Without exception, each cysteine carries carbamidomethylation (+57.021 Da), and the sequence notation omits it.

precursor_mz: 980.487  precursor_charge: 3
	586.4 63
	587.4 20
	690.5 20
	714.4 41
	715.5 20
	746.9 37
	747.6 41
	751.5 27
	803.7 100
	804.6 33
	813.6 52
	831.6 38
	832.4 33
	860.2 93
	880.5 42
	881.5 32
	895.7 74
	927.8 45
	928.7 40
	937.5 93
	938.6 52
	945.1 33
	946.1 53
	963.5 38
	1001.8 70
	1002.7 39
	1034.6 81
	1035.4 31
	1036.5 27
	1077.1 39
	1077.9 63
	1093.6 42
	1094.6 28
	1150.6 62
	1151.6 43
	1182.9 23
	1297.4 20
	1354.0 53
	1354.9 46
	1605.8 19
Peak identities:
751.5 y7
880.5 y8
937.5 y9
1093.6 y11
1150.6 y12
690.5 b13++
746.9 b14++
1605.8 b15
803.7 b15++
860.2 b16++
895.7 b17++
1297.4 b26++
1354.0 b27++
938.6 y9 isotope
1094.6 y11 isotope
1151.6 y12 isotope
First choice: NM(ox)ITGTSQADCAILIIAGGVGEFEAGISK, 90%
Modified residues: oxidation on M2
Molecular formula: C125H207N33O44S2
Theoretical neutral mass: 2938.4416 Da
Cleavages seen: 11 of 28
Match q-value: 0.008
From protein: Elongation factor 1-alpha (TEF1, P02994)
Organism: Saccharomyces cerevisiae
Neutral mass: 2938.439 Da

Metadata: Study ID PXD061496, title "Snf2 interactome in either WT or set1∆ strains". The material is from Saccharomyces cerevisiae. Experimental condition: material: Snf2-GFP affinity purification; extract: GFP nanobody pull-down, in-gel trypsin digest. Peptides were generated by digestion with trypsin. Source instrument: Orbitrap Fusion. Fragments were measured at unit resolution, so match them within 0.5 m/z.